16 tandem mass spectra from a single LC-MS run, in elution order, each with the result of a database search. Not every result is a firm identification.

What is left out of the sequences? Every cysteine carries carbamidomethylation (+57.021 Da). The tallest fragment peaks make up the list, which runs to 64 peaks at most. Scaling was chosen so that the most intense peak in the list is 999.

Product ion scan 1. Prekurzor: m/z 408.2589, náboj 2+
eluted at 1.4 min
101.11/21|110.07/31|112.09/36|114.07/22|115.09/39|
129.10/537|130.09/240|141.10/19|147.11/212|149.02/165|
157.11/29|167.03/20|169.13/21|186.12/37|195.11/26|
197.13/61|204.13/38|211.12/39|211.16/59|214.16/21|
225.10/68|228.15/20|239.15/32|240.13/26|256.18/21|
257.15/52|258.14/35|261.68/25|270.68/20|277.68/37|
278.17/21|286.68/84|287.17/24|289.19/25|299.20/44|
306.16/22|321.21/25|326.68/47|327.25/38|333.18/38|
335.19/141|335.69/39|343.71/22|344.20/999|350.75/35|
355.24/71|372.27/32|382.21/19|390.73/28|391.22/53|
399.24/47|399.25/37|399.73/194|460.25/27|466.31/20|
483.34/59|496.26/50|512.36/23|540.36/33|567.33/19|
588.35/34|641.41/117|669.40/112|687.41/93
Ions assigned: {"147.11": "y1 +K", "333.18": "y3 +GE", "256.18": "b2 +RV", "355.24": "b3 +V", "483.34": "b4 +K", "540.36": "b5 +G", "270.68": "b5++", "669.40": "b6 +E", "129.10": "y1-H2O", "130.09": "y1-NH3", "258.14": "y2-H2O", "239.15": "b2-NH3", "466.31": "b4-NH3", "261.68": "b5-H2O++", "327.25": "a3", "512.36": "a5", "641.41": "a6", "399.25": "precursor-H2O++", "101.11": "K immonium", "112.09": "R-NH3 immonium"}
Peptide call: RVVKGEK
Est. probability: 98%
Other candidates: -
Mods: none; Molecular formula: C35H66N12O10; Calculated monoisotopic mass: 814.5025 Da; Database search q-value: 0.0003

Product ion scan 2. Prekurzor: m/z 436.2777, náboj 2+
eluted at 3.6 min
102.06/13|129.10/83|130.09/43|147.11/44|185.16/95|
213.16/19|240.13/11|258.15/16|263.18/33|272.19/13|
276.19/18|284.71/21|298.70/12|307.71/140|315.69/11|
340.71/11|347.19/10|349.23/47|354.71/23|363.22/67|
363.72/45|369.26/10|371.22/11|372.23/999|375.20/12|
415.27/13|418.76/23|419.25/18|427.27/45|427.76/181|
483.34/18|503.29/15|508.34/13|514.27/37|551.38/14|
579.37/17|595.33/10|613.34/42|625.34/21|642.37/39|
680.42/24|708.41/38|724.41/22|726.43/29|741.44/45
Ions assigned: {"147.11": "y1 +K", "347.19": "y3 +AE", "503.29": "y4 +R", "213.16": "b2 +LV", "369.26": "b3 +R", "263.18": "b4++ +R", "298.70": "b5++ +A", "363.22": "b6++ +E", "129.10": "y1-H2O", "130.09": "y1-NH3", "258.15": "y2-H2O", "642.37": "y5-NH3", "741.44": "y6-NH3", "371.22": "y6-NH3++", "508.34": "b4-NH3", "579.37": "b5-NH3", "708.41": "b6-NH3", "354.71": "b6-NH3++", "185.16": "a2", "427.27": "precursor-H2O++", "427.76": "precursor-NH3++", "102.06": "E immonium"}
Peptide call: LVRRAEK
Est. probability: 98%
Other candidates: -
Mods: none; Molecular formula: C37H70N14O10; Calculated monoisotopic mass: 870.5399 Da; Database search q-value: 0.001

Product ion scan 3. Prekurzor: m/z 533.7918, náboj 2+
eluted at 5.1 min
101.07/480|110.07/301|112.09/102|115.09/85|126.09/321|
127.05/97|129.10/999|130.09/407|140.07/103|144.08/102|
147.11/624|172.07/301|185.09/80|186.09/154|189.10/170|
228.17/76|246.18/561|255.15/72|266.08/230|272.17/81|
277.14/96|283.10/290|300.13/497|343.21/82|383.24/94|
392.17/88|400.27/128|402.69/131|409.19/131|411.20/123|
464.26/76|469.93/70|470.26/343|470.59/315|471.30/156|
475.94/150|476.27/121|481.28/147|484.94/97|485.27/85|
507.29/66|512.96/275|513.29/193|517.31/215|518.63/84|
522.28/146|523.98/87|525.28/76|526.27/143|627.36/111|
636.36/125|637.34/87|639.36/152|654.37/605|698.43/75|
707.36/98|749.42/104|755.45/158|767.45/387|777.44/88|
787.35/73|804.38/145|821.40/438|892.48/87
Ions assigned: {"147.11": "y1 +K", "246.18": "y2 +V", "517.31": "y4 +RD", "654.37": "y5 +H", "767.45": "y6 +I", "172.07": "b2 +NG", "300.13": "b3 +Q", "821.40": "b7", "411.20": "b7++", "129.10": "y1-H2O", "130.09": "y1-NH3", "228.17": "y2-H2O", "636.36": "y5-H2O", "637.34": "y5-NH3", "283.10": "b3-NH3", "804.38": "b7-NH3", "402.69": "b7-NH3++", "144.08": "a2", "525.28": "precursor-NH3++", "186.09": "int(GQ)", "409.19": "int(HRD)", "522.28": "int(IHRD)", "101.07": "Q immonium", "110.07": "H immonium", "112.09": "R-NH3 immonium"}
Peptide call: NGQIHRDVK
Est. probability: 99%
Other candidates: -
Mods: none; Molecular formula: C44H75N17O14; Calculated monoisotopic mass: 1065.5679 Da; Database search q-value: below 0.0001

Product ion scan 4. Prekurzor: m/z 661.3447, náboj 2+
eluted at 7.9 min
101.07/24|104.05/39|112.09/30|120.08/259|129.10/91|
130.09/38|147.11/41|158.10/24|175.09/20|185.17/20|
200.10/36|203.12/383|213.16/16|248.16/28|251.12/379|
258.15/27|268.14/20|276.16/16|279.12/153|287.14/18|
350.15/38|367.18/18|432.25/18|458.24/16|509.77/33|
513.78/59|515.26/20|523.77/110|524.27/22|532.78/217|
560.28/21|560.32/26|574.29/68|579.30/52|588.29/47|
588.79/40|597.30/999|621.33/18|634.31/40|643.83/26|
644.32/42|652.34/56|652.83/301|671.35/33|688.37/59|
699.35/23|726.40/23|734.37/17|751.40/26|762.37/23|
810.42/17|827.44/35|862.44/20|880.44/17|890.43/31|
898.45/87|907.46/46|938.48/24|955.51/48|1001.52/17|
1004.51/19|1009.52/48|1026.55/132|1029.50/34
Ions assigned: {"147.11": "y1 +K", "276.16": "y2 +E", "432.25": "y3 +R", "560.32": "y4 +Q", "688.37": "y5 +Q", "279.12": "b2 +FM", "350.15": "b3 +A", "634.31": "b5 +QR", "762.37": "b6 +Q", "890.43": "b7 +Q", "523.77": "b8++ +R", "588.29": "b9++ +E", "129.10": "y1-H2O", "130.09": "y1-NH3", "258.15": "y2-H2O", "671.35": "y5-NH3", "827.44": "y6-NH3", "955.51": "y7-NH3", "1026.55": "y8-NH3", "513.78": "y8-NH3++", "1029.50": "b8-NH3", "515.26": "b8-NH3++", "251.12": "a2", "734.37": "a6", "862.44": "a7", "652.34": "precursor-H2O++", "652.83": "precursor-NH3++", "200.10": "int(AQ)", "101.07": "Q immonium", "104.05": "M immonium", "112.09": "R-NH3 immonium", "120.08": "F immonium"}
Peptide call: FMAQRQQREK
Est. probability: 99%
Other candidates: -
Mods: none; Molecular formula: C55H92N20O16S; Calculated monoisotopic mass: 1320.6721 Da; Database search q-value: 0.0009

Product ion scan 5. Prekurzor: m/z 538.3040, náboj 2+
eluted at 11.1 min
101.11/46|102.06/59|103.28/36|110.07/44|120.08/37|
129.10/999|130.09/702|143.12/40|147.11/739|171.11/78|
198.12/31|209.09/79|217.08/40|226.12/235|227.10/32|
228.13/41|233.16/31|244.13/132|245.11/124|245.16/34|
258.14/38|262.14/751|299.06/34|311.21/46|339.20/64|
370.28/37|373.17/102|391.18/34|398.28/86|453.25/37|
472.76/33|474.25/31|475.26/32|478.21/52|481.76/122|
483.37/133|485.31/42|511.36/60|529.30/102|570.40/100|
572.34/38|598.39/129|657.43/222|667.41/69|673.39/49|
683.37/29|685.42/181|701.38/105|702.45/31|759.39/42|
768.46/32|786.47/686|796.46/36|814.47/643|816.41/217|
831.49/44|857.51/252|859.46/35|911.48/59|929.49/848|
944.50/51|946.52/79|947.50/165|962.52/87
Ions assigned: {"147.11": "y1 +K", "947.50": "y8", "474.25": "y8++", "258.14": "b2 +KE", "485.31": "b4 +VK", "572.34": "b5 +S", "701.38": "b6 +E", "929.49": "b8 +VE", "129.10": "y1-H2O", "130.09": "y1-NH3", "339.20": "b3-H2O", "683.37": "b6-H2O", "911.48": "b8-H2O", "101.11": "a1", "673.39": "a6", "529.30": "precursor-H2O++", "102.06": "E immonium"}
Peptide call: KEVKSEVEK
Est. probability: 80%
Other candidates: -

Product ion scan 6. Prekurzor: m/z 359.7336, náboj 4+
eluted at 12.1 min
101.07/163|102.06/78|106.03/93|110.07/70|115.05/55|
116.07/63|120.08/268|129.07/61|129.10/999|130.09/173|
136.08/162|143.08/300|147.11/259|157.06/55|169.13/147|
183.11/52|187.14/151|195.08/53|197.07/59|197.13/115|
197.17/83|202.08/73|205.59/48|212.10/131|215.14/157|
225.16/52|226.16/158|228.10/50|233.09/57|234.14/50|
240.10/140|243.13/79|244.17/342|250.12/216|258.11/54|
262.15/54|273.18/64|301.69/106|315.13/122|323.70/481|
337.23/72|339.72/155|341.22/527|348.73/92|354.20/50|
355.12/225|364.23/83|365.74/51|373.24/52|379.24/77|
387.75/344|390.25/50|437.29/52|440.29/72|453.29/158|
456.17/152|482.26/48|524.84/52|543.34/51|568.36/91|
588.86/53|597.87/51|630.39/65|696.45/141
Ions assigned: {"147.11": "y1 +K", "244.17": "y2 +P", "696.45": "y6", "348.73": "y6++", "597.87": "y10++", "129.10": "y1-H2O", "130.09": "y1-NH3", "226.16": "y2-H2O", "588.86": "y10-H2O++", "225.16": "b2-NH3", "354.20": "b3-NH3", "482.26": "b4-NH3", "101.07": "Q immonium", "102.06": "E immonium"}
Peptide call: KLEQLKPRAKPK
Est. probability: 90%
Other candidates: -
Mods: none; Molecular formula: C65H118N20O16; Calculated monoisotopic mass: 1434.9035 Da; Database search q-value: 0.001

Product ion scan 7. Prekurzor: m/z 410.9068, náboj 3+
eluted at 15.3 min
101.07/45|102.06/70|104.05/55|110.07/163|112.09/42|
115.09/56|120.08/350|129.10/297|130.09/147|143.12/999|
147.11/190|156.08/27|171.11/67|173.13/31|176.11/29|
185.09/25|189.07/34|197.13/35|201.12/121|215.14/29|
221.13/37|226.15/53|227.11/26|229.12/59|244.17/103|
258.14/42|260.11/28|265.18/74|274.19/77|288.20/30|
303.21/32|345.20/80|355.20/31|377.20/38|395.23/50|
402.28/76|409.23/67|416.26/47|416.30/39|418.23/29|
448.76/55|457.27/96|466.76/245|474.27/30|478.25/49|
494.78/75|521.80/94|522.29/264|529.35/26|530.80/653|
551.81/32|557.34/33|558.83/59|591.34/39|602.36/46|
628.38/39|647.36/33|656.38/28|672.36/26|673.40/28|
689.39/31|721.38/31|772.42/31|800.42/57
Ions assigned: {"147.11": "y1 +K", "244.17": "y2 +P", "656.38": "y5 +QRQ", "457.27": "y7++ +TR", "530.80": "y8++ +F", "171.11": "b2 +GI", "129.10": "y1-H2O", "130.09": "y1-NH3", "226.15": "y2-H2O", "355.20": "y3-NH3", "448.76": "y7-NH3++", "521.80": "y8-H2O++", "522.29": "y8-NH3++", "143.12": "a2", "101.07": "Q immonium", "112.09": "R-NH3 immonium", "120.08": "F immonium"}
Peptide call: GIFTRQRQPK
Est. probability: 99%
Other candidates: -
Mods: none; Molecular formula: C54H91N19O14; Calculated monoisotopic mass: 1229.6993 Da; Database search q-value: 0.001

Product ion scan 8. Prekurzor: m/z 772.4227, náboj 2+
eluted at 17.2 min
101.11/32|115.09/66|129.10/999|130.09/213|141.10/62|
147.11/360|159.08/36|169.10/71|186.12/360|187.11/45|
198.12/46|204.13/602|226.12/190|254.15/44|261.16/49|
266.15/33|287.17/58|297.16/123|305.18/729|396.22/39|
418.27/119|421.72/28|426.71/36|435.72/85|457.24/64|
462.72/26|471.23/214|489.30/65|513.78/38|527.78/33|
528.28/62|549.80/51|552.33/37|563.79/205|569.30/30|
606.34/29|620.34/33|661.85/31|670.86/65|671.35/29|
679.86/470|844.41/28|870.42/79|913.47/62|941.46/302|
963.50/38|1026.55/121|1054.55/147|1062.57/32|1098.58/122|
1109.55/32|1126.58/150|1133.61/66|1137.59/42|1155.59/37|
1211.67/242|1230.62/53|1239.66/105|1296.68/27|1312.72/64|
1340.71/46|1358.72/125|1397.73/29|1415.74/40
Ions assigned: {"147.11": "y1 +K", "204.13": "y2 +G", "305.18": "y3 +T", "418.27": "y4 +I", "489.30": "y5 +A", "963.50": "y9", "1062.57": "y10 +V", "1133.61": "y11 +A", "1358.72": "y13 +PQ", "679.86": "y13++", "186.12": "b2 +GK", "528.28": "b10++", "1126.58": "b11 +A", "563.79": "b11++", "1239.66": "b12 +I", "620.34": "b12++", "1340.71": "b13 +T", "670.86": "b13++", "1397.73": "b14 +G", "129.10": "y1-H2O", "130.09": "y1-NH3", "187.11": "y2-NH3", "287.17": "y3-H2O", "671.35": "y13-NH3++", "169.10": "b2-NH3", "266.15": "b3-NH3", "1109.55": "b11-NH3", "661.85": "b13-H2O++", "1098.58": "a11", "1211.67": "a12", "1312.72": "a13", "159.08": "int(SA)", "198.12": "int(PQ-CO)", "226.12": "int(PQ)", "297.16": "int(PQA)", "396.22": "int(PQAV)", "552.33": "int(PQAVR)", "101.11": "K immonium"}
Peptide call: GKPQAVRCSAAITGK
Est. probability: 99%
Other candidates: -
Mods: only the fixed ones; Molecular formula: C64H114N22O20S; Calculated monoisotopic mass: 1542.8300 Da; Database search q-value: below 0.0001

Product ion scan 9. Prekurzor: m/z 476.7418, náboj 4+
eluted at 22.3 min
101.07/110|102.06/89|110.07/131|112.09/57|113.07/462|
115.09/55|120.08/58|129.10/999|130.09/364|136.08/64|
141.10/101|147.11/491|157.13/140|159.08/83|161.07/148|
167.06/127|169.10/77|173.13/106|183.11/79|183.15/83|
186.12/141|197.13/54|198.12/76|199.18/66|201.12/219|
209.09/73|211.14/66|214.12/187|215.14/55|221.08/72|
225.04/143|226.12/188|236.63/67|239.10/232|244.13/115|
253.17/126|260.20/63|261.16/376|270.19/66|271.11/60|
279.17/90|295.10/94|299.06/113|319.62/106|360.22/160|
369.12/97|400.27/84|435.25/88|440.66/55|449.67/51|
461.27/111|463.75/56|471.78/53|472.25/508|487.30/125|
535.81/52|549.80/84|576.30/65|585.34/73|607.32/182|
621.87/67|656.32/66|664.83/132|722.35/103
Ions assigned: {"147.11": "y1 +K", "261.16": "y2 +N", "360.22": "y3 +V", "461.27": "y4 +T", "576.30": "y5 +D", "270.19": "b2 +IR", "472.25": "b4 +SD", "236.63": "b4++", "585.34": "b5 +L", "435.25": "b7++ +QR", "549.80": "b9++ +TQ", "607.32": "b10++ +D", "664.83": "b11++ +D", "722.35": "b12++ +D", "129.10": "y1-H2O", "130.09": "y1-NH3", "244.13": "y2-NH3", "253.17": "b2-NH3", "656.32": "b11-NH3++", "101.07": "Q immonium", "112.09": "R-NH3 immonium"}
Peptide call: IRSDLQRTQDDDTVNK
Est. probability: 99%
Other candidates: -
Mods: none; Molecular formula: C76H130N26O31; Calculated monoisotopic mass: 1902.9395 Da; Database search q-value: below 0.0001

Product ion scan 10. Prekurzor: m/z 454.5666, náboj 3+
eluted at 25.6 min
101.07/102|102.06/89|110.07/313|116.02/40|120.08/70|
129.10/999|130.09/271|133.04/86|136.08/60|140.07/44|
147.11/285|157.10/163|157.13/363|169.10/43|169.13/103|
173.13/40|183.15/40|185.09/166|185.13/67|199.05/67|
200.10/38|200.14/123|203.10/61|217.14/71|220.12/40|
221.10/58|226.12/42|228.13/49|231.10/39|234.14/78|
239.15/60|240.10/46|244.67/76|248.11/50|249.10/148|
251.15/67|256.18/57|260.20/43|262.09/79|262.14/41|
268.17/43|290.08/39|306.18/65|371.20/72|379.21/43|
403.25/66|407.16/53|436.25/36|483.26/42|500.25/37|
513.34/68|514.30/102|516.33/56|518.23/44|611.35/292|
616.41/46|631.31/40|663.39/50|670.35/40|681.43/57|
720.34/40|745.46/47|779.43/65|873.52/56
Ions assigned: {"147.11": "y1 +K", "616.41": "y5", "745.46": "y6 +E", "873.52": "y7 +Q", "290.08": "b2 +CE", "129.10": "y1-H2O", "130.09": "y1-NH3", "133.04": "a1", "262.09": "a2", "101.07": "Q immonium", "102.06": "E immonium"}
Peptide call: CEAQQELRTVK
Est. probability: 90%
Other candidates: -
Mods: only the fixed ones; Molecular formula: C55H96N18O20S; Calculated monoisotopic mass: 1360.6769 Da; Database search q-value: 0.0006

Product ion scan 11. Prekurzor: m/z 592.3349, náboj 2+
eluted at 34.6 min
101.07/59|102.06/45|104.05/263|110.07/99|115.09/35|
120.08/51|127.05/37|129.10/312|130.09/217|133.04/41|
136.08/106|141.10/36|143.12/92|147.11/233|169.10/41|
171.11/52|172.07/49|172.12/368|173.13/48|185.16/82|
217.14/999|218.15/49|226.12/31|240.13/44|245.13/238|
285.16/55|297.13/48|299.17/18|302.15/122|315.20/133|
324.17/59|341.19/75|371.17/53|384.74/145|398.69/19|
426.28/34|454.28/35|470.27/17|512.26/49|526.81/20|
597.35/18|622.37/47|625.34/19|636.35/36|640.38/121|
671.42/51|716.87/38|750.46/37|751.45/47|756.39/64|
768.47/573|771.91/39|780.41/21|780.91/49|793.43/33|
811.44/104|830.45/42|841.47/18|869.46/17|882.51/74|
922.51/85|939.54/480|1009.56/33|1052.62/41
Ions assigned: {"147.11": "y1 +K", "218.15": "y2 +A", "315.20": "y3 +P", "671.42": "y6 +SRL", "768.47": "y7 +P", "384.74": "y7++", "882.51": "y8 +N", "939.54": "y9 +G", "470.27": "y9++", "1052.62": "y10 +L", "526.81": "y10++", "245.13": "b2 +ML", "302.15": "b3 +G", "756.39": "b7", "869.46": "b8 +L", "129.10": "y1-H2O", "130.09": "y1-NH3", "750.46": "y7-H2O", "751.45": "y7-NH3", "922.51": "y9-NH3", "217.14": "a2", "841.47": "a8", "141.10": "int(PA-CO)", "143.12": "int(LG-CO)", "169.10": "int(PA)", "171.11": "int(LG)", "172.07": "int(GN)", "285.16": "int(LGN)", "341.19": "int(PSR)", "454.28": "int(PSRL)", "622.37": "int(PSRLPA)", "104.05": "M immonium"}
Peptide call: MLGNPSRLPAK
Est. probability: 99%
Other candidates: -
Mods: none; Molecular formula: C51H90N16O14S; Calculated monoisotopic mass: 1182.6543 Da; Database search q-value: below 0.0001

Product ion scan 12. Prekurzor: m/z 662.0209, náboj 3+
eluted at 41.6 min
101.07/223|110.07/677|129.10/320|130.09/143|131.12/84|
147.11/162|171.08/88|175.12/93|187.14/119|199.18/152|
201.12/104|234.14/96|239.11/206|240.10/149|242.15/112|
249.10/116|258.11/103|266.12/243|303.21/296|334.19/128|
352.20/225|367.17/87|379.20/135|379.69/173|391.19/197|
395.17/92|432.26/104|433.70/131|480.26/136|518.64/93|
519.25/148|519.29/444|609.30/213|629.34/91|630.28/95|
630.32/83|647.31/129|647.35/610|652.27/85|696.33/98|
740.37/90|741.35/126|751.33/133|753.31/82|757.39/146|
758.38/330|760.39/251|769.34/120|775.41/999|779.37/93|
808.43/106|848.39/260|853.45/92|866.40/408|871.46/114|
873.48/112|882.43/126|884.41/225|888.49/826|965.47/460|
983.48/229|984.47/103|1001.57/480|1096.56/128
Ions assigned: {"147.11": "y1 +K", "303.21": "y2 +R", "432.26": "y3 +E", "519.29": "y4 +S", "647.35": "y5 +Q", "775.41": "y6 +Q", "888.49": "y7 +L", "1001.57": "y8 +L", "352.20": "b3 +ITH", "480.26": "b4 +Q", "609.30": "b5 +E", "696.33": "b6 +S", "884.41": "b8 +TS", "983.48": "b9 +V", "1096.56": "b10 +L", "129.10": "y1-H2O", "130.09": "y1-NH3", "629.34": "y5-H2O", "630.32": "y5-NH3", "757.39": "y6-H2O", "758.38": "y6-NH3", "379.20": "y6-H2O++", "379.69": "y6-NH3++", "871.46": "y7-NH3", "334.19": "b3-H2O", "779.37": "b7-H2O", "866.40": "b8-H2O", "433.70": "b8-H2O++", "965.47": "b9-H2O", "187.14": "a2", "239.11": "int(TH)", "240.10": "int(QE-H2O)", "242.15": "int(LQ)", "258.11": "int(QE)", "266.12": "int(HQ)", "367.17": "int(THQ)", "395.17": "int(HQE)", "101.07": "Q immonium", "110.07": "H immonium"}
Peptide call: ITHQESTSVLLQQSERK
Est. probability: 99%
Other candidates: -
Mods: none; Molecular formula: C83H142N26O30; Calculated monoisotopic mass: 1983.0385 Da; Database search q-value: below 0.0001

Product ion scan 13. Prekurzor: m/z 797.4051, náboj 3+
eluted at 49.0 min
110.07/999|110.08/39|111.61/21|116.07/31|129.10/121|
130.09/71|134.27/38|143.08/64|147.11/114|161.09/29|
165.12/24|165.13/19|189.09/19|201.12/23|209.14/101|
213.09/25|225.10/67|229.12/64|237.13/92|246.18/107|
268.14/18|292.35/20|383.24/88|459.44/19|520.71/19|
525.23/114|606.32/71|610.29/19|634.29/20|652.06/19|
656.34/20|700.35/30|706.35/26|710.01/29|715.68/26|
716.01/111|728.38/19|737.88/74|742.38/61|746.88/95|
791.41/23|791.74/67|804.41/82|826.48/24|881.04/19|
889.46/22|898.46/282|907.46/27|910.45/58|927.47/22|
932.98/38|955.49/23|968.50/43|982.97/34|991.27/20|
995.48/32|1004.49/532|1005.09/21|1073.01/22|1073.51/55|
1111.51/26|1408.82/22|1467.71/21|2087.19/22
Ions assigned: {"147.11": "y1 +K", "246.18": "y2 +V", "383.24": "y3 +H", "656.34": "y6 +SAD", "907.46": "y9 +PPG", "746.88": "y14++", "189.09": "b2 +ST", "898.46": "b8", "742.38": "b13++", "1004.49": "b19++", "1073.01": "b20++ +H", "129.10": "y1-H2O", "130.09": "y1-NH3", "889.46": "y9-H2O", "737.88": "y14-H2O++", "995.48": "b19-H2O++", "161.09": "a2", "791.74": "precursor-NH3+++", "201.12": "int(DL-CO)", "209.14": "int(HV-CO)", "213.09": "int(PD)", "229.12": "int(DL)", "237.13": "int(HV)", "525.23": "int(PPGSAD)", "110.07": "H immonium", "1073.51": "b20++ isotope"}
Peptide call: STPDLLRDQRETAPPGSADHVK
Est. probability: 90%
Other candidates: -
Mods: none; Molecular formula: C100H164N32O36; Calculated monoisotopic mass: 2389.1986 Da; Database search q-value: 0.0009

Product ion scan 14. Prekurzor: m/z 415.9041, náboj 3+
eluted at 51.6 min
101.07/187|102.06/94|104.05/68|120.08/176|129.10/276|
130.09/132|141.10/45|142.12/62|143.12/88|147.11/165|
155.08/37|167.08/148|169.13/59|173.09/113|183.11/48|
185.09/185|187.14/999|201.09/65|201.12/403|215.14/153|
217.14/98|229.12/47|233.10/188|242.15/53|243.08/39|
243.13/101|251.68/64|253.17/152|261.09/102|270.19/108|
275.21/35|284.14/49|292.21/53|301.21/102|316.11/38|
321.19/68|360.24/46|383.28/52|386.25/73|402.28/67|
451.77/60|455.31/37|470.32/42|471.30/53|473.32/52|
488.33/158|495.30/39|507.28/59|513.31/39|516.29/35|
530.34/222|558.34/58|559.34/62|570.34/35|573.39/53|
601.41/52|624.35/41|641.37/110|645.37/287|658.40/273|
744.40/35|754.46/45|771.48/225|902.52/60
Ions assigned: {"147.11": "y1 +K", "402.28": "y3 +RV", "530.34": "y4 +Q", "658.40": "y5 +Q", "771.48": "y6 +L", "386.25": "y6++", "902.52": "y7 +M", "451.77": "y7++", "516.29": "y8++ +E", "215.14": "b2 +TL", "129.10": "y1-H2O", "130.09": "y1-NH3", "513.31": "y4-NH3", "641.37": "y5-NH3", "321.19": "y5-NH3++", "754.46": "y6-NH3", "507.28": "y8-H2O++", "187.14": "a2", "101.07": "Q immonium", "102.06": "E immonium", "104.05": "M immonium"}
Peptide call: TLEMLQQRVK
Est. probability: 99%
Other candidates: -
Mods: none; Molecular formula: C53H96N16O16S; Calculated monoisotopic mass: 1244.6911 Da; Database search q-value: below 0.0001

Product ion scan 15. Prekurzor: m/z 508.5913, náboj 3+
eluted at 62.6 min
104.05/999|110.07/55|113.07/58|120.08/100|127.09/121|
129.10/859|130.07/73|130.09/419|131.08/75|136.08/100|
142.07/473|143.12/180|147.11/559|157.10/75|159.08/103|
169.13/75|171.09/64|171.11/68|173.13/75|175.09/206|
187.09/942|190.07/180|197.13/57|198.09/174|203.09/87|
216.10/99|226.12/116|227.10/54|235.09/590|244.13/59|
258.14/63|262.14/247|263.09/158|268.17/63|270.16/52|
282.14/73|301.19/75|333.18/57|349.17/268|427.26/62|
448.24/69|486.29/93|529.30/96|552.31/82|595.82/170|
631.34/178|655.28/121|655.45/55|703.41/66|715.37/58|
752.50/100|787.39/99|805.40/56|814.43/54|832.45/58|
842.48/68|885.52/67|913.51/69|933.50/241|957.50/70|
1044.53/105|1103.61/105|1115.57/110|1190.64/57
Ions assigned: {"147.11": "y1 +K", "262.14": "y2 +D", "349.17": "y3 +S", "175.09": "y3++", "448.24": "y4 +V", "703.41": "y6 +RV", "832.45": "y7 +E", "933.50": "y8 +T", "1103.61": "y10 +GL", "552.31": "y10++", "1190.64": "y11 +S", "595.82": "y11++", "631.34": "y12++ +A", "263.09": "b2 +MM", "129.10": "y1-H2O", "130.09": "y1-NH3", "244.13": "y2-H2O", "529.30": "y5-H2O", "235.09": "a2", "131.08": "int(AS-CO)", "143.12": "int(GL-CO)", "159.08": "int(AS)", "171.11": "int(GL)", "198.09": "int(ASG-H2O)", "203.09": "int(MA)", "216.10": "int(ASG)", "258.14": "int(SGL)", "104.05": "M immonium"}
Peptide call: MMASGLTERVVSDK
Est. probability: 99%
Other candidates: -
Mods: none; Molecular formula: C62H110N18O22S2; Calculated monoisotopic mass: 1522.7483 Da; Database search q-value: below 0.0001

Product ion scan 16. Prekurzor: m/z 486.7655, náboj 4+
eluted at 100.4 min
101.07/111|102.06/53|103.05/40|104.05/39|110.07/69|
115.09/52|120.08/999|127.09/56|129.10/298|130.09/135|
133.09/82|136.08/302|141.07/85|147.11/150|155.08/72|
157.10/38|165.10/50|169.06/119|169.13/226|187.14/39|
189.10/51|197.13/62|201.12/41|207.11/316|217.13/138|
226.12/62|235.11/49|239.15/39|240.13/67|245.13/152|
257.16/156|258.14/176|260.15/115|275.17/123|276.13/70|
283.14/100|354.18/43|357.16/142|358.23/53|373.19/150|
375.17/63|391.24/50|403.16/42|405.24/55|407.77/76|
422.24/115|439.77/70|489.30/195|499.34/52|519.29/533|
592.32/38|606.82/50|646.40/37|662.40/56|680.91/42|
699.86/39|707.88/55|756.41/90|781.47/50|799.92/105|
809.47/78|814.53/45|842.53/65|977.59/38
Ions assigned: {"147.11": "y1 +K", "275.17": "y2 +Q", "422.24": "y3 +F", "519.29": "y4 +P", "260.15": "y4++", "680.91": "y11++", "129.10": "y1-H2O", "130.09": "y1-NH3", "257.16": "y2-H2O", "258.14": "y2-NH3", "169.06": "b2-H2O", "403.16": "b4-H2O", "102.06": "a1", "169.13": "int(PV-CO)", "197.13": "int(PV)", "207.11": "int(SF-CO)", "217.13": "int(FP-CO)", "235.11": "int(SF)", "245.13": "int(FP)", "276.13": "int(FQ)", "373.19": "int(PFQ)", "499.34": "int(TLRK)", "101.07": "Q immonium", "120.08": "F immonium", "136.08": "Y immonium"}
Peptide call: EGSFYTLRKFPVPFQK
Est. probability: 90%
Other candidates: -
Mods: none; Molecular formula: C94H138N22O23; Calculated monoisotopic mass: 1943.0305 Da; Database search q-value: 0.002

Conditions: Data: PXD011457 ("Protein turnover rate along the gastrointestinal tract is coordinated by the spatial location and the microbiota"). Species: Mus musculus. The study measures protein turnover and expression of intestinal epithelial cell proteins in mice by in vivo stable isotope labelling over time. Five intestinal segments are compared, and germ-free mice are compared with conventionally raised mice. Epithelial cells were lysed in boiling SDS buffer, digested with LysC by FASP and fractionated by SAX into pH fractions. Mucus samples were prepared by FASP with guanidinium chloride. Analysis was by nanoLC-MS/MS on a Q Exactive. Sample details: fraction: SAX fraction pH 11. Precursors were fragmented using HCD.